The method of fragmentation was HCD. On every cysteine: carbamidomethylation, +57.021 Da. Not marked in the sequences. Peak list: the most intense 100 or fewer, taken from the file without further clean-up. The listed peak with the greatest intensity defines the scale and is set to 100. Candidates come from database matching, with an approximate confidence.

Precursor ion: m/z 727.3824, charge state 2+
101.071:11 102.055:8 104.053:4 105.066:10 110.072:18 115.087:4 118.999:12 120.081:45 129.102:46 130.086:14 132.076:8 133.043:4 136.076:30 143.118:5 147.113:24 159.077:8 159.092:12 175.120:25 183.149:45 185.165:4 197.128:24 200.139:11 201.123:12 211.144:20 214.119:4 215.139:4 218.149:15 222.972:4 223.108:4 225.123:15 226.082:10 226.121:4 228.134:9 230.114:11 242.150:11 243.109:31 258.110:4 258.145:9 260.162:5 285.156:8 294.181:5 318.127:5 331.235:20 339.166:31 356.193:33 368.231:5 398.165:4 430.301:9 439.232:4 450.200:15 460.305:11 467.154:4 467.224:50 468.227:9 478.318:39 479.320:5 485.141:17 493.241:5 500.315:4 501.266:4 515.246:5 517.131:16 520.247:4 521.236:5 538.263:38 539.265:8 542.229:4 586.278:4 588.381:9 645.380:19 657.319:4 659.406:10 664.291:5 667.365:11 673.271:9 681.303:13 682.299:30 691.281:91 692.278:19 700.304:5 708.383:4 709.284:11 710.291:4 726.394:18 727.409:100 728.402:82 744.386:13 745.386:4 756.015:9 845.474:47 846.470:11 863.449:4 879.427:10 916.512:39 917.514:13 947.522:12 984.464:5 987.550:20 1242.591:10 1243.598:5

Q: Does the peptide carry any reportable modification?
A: Yes. Modification list: cyclisation to pyroglutamate on the N-terminus.

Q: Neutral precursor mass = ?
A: Take the m/z, subtract 1.00728, multiply what remains by 2, and you get 1452.750 Da.

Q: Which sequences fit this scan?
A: [-17.0265]-QINQAAGEASAVLAK
How sure: very likely

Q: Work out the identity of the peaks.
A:
m/z 147.113: y1
m/z 218.149: y2
m/z 331.235: y3
m/z 430.301: y4
m/z 588.381: y6
m/z 659.406: y7
m/z 845.474: y9
m/z 916.512: y10
m/z 987.550: y11
m/z 225.123: b2
m/z 339.166: b3
m/z 467.224: b4
m/z 538.263: b5
m/z 129.102: y1-H2O
m/z 130.086: y1-NH3
m/z 200.139: y2-H2O
m/z 201.123: y2-NH3
m/z 450.200: b4-NH3
m/z 520.247: b5-H2O
m/z 521.236: b5-NH3
m/z 197.128: a2
m/z 439.232: a4
m/z 230.114: int ASA
m/z 258.110: int AGE
m/z 258.145: int SAV
m/z 356.193: int INQ
m/z 101.071: immonium Q
m/z 102.055: immonium E
m/z 468.227: b4 M+1
m/z 539.265: b5 M+1
m/z 846.470: y9 M+1
m/z 917.514: y10 M+1

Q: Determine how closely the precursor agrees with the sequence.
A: Expected m/z 727.3859; deviation -4.8 ppm.

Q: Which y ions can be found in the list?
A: y1, y2, y3, y4, y6, y7, y9, y10 and y11.